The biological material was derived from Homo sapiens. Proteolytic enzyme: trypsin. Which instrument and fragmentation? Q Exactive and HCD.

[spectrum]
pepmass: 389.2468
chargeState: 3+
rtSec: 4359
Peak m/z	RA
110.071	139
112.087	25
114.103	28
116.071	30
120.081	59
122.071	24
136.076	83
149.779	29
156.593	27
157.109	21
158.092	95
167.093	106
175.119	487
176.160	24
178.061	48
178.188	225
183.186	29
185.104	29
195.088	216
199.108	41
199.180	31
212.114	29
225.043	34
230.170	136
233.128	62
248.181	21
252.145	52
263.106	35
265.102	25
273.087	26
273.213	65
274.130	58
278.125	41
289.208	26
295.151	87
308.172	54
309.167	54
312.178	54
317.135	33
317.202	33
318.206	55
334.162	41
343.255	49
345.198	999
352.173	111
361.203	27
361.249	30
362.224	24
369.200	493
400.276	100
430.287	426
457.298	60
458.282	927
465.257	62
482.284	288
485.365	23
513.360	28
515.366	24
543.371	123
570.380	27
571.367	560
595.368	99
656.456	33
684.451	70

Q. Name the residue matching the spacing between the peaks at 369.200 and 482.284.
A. Peak-to-peak difference 113.084; matches leucine or isoleucine (L/I), residue mass 113.084.

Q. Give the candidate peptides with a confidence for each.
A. (+229.16)-DILLIGHR
Confidence: 0.99

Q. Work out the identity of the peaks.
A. 175.119 y1, 312.178 y2, 156.593 y2 2+, 369.200 y3, 185.104 y3 2+, 482.284 y4, 595.368 y5, 345.198 b1, 458.282 b2, 571.367 b3, 684.451 b4, 157.109 y1-H2O, 158.092 y1-NH3, 295.151 y2-NH3, 352.173 y3-NH3, 465.257 y4-NH3, 317.202 a1, 430.287 a2, 543.371 a3, 656.456 a4, 167.093 int(GH-CO), 195.088 int(GH), 308.172 int(IGH), 110.071 imm. H, 112.087 imm. R-NH3, 230.170 cleaved tag

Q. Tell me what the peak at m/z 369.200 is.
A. It is y3 at m/z 369.200: the last 3 residues (GHR), charge 1+.

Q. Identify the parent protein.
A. Cytoplasmic phosphatidylinositol transfer protein 1 (PITPNC1, Q9UKF7), residues 210 to 217.

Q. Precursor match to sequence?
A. The calculated m/z comes out at 389.2467, for an error of +0.3 ppm.

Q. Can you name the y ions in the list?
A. y1, y2, y3, y4 and y5.